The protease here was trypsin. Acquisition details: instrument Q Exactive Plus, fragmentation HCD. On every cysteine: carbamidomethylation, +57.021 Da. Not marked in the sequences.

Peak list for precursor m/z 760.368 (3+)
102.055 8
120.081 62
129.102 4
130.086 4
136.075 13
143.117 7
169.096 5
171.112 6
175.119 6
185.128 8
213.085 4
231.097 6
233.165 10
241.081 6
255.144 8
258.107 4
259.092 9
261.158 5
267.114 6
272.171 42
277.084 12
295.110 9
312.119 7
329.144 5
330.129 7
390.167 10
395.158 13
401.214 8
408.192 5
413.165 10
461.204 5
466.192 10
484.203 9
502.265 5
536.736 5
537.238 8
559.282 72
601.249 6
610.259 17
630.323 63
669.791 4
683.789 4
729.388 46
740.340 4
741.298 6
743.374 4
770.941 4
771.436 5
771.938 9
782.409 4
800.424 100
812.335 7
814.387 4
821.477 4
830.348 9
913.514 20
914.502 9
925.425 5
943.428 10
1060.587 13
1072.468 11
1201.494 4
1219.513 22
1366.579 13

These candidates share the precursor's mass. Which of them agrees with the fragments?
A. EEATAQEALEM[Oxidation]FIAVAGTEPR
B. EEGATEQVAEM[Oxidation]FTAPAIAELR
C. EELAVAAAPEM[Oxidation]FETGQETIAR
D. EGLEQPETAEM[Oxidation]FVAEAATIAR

A fits best. Matched fragment ions of the b and y series: 17 for A, 2 for B, 2 for C and 1 for D.

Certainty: 0.99
Fragment assignments: a1 at 102.055, imm(F) at 120.081, int. AV-CO at 143.117, int. AV at 171.112, y1 at 175.119, int. AL at 185.128, a2 at 231.097, int. FI-CO at 233.165, b2-H2O at 241.081, y2-NH3 at 255.144, int. QE at 258.107, b2 at 259.092, int. FI at 261.158, int. M[Oxidation]F-CO at 267.114, y2 at 272.171, int. EM[Oxidation] at 277.084, int. M[Oxidation]F at 295.110, b3-H2O at 312.119, int. AQE at 329.144, b3 at 330.129, int. LEM[Oxidation] at 390.167, y3 at 401.214, int. M[Oxidation]FI at 408.192, b4-H2O at 413.165, int. ALEM[Oxidation] at 461.204, b5-H2O at 484.203, y4 at 502.265, int. LEM[Oxidation]F at 537.238, y5 at 559.282, y6 at 630.323, y7 at 729.388, b7-H2O at 741.298, y8-H2O at 782.409, y8 at 800.424, b8-H2O at 812.335, b8 at 830.348, y9 at 913.514, b9-H2O at 925.425, b9 at 943.428, y10 at 1060.587, b10 at 1072.468, b11-H2O at 1201.494, b11 at 1219.513, b12 at 1366.579